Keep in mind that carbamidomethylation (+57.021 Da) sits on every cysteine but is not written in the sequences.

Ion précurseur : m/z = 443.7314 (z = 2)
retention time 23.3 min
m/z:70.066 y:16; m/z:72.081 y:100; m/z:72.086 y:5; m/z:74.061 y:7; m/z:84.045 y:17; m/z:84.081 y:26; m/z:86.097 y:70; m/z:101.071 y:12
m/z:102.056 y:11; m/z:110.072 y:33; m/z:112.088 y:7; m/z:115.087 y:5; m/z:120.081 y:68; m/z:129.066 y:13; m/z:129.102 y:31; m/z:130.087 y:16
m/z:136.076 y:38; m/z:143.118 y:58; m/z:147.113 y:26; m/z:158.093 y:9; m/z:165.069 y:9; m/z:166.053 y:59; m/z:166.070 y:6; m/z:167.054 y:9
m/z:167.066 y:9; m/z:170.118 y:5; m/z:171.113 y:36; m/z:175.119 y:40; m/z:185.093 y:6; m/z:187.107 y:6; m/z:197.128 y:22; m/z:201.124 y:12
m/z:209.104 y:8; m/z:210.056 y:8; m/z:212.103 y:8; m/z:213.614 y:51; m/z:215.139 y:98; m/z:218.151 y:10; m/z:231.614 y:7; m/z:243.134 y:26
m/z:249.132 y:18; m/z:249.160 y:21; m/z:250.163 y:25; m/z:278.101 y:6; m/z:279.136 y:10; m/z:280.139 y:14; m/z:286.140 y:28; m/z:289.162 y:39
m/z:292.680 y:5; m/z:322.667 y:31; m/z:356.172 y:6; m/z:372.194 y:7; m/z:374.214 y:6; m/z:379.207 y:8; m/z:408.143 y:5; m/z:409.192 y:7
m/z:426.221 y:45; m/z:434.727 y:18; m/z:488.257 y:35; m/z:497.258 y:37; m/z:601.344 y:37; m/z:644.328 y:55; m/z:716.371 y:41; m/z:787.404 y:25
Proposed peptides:
  EIFAHGGR (confidence 99%)
Mods: none | Molecular formula: C39H59N13O11 | Calculated monoisotopic mass: 885.4457 Da | Error: +2.9 ppm | Share of listed intensity explained: 46% | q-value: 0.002 | Protein match: Transthyretin-like family protein (ttr-50, G5EE48) | Location: 196-203 | Taxon: Caenorhabditis elegans | Measured neutral mass: 885.448 Da | Residues the ladder does not order: none
Labelled peaks: 175.119: y1 | 289.162: y3 | 426.221: y4 | 213.614: y4 2+ | 497.258: y5 | 249.132: y5 2+ | 644.328: y6 | 322.667: y6 2+ | 379.207: y7 2+ | 243.134: b2 | 158.093: y1-NH3 | 409.192: y4-NH3 | 372.194: b3-H2O | 102.056: a1 | 215.139: a2 | 434.727: precursor-H2O 2+ | 209.104: int AH | 356.172: int FAH | 84.045: E-H2O immonium | 86.097: L/I immonium | 110.072: H immonium | 112.088: R-NH3 immonium | 120.081: F immonium
Another precursor seems to contribute: VADLGQQR, charge 2, m/z 443.74; its peaks: 171.113: b2 | 286.140: b3 | 488.257: y4 | 601.344: y5 | 716.371: y6 | 787.404: y7

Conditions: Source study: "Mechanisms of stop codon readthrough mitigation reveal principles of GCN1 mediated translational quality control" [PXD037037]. Organisms in this study: Caenorhabditis elegans and Homo sapiens. Protease: trypsin. Recorded with HCD fragmentation (instrument: Q Exactive HF).